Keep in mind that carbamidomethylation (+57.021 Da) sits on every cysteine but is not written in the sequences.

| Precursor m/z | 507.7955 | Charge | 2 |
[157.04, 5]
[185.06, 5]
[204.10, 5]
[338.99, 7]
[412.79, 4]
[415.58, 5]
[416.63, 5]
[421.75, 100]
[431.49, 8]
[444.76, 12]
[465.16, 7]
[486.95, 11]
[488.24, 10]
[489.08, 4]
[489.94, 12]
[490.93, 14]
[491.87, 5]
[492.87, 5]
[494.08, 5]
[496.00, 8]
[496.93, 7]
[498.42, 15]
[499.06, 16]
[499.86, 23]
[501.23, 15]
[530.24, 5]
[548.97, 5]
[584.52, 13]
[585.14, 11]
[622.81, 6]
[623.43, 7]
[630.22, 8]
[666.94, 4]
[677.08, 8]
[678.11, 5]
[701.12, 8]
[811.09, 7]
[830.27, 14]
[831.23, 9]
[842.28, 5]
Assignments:
* 204.10 = y2 +GK
* 630.22 = y6
* 830.27 = y8 +EA
* 415.58 = y8++
* 185.06 = b2 +AL
* 585.14 = b6
* 157.04 = a2
* 498.42 = p-H2O++
* 831.23 = y8 isotope
Candidates:
1. ALEAAEILGK	0.98
Modified residues: none | Formula: C45H79N11O15 | Calculated monoisotopic mass: 1013.5757 Da | Mass error: +0.7 ppm | Share of listed intensity explained: 18% | Bonds covered: 4 of 9 | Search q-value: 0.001 | Precursor neutral mass: 1013.576 Da | Residues whose order the peaks leave open: A1-L2, E3-A4, A5-E6, G9-K10

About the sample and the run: Digestion enzyme: trypsin. Which fragmentation method? CID. MS2 resolution: low (0.5 m/z tolerance).